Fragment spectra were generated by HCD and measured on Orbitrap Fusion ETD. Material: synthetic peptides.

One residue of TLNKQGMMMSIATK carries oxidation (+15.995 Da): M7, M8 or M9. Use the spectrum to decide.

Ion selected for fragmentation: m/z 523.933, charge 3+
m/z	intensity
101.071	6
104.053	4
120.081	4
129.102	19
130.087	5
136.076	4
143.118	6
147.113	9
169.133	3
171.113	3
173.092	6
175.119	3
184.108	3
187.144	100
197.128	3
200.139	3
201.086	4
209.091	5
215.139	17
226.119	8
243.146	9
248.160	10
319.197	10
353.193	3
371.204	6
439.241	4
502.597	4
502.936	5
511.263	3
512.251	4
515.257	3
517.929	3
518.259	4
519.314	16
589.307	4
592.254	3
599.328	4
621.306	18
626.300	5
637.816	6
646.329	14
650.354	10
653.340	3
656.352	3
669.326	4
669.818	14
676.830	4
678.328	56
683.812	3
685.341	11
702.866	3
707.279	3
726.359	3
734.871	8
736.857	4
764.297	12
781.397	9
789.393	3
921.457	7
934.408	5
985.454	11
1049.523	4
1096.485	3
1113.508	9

M7 carries the modification: TLNKQGM(ox)MMSIATK. The site that agrees with y7 at 781.397 and b7 at 789.393 is M7 and not M8. Judged by y6 at 650.354, y7 at 781.397 and b7 at 789.393, the fit is to M7 and not to M9.

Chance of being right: 0.98
Fragment assignments: 187.144: a2, 678.328: y12^2+, 129.102: y1-H2O, 621.306: y11^2+, 215.139: b2, 519.314: y5, 646.329: y12-CH4SO^2+, 669.818: y12-NH3^2+, 985.454: y9, 650.354: y6, 248.160: y2, 319.197: y3, 243.146: internal NK, 781.397: y7, 147.113: y1, 1113.508: y10, 734.871: y13^2+, 921.457: y9-CH4SO, 101.071: immonium Q, 173.092: internal AT, 371.204: internal NKQ, 502.936: prec-CH4SO^3+ iso1, 130.087: y1-NH3, 626.300: b11^2+, 1049.523: y10-CH4SO, 104.053: immonium M, 518.259: prec-NH3^3+, 502.597: prec-CH4SO^3+, 589.307: y11-CH4SO^2+, 669.326: y12-H2O^2+, 197.128: b2-H2O, 726.359: y13-NH3^2+, 702.866: y13-CH4SO^2+, 517.929: prec-H2O^3+, 1096.485: y10-NH3, 789.393: b7